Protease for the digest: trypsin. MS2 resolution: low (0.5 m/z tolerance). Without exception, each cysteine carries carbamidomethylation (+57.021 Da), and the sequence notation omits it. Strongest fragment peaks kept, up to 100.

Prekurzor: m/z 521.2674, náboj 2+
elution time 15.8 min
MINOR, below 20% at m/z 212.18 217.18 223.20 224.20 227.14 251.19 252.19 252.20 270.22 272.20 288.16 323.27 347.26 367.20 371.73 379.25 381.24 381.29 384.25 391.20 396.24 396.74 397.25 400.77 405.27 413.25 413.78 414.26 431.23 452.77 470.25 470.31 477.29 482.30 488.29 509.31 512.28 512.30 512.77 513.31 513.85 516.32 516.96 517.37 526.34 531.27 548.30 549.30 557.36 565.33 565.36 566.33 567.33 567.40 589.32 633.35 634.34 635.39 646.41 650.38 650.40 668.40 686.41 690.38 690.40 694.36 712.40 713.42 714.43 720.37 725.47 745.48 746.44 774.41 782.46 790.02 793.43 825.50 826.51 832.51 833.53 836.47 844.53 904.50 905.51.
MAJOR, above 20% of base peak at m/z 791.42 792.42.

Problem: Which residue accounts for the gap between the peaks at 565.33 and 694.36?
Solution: The gap comes to 129.03. The residue that fits is glutamate (E), residue mass 129.04.

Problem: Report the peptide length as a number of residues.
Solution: A total of 8 residues.

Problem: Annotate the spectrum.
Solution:
a2: 223.20
b2: 251.19
y3: 379.25
y6²⁺: 396.24
precursor-H2O²⁺: 512.30
y4: 565.33
y5: 694.36
y6: 791.42
y6 iso1: 792.42
y7: 904.50

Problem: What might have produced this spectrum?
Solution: HLPEWGFR [0.99]

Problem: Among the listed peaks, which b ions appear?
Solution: b2.

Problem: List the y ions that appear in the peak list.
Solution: y3, y4, y5, y6 and y7.

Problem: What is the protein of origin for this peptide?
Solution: Dolichyl-phosphate-mannose--protein mannosyltransferase 3 (PMT3, P47190), residues 492 to 499.

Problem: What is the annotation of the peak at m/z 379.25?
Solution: Peak m/z 379.25 -> y3: the last 3 residues (GFR), charge 1+.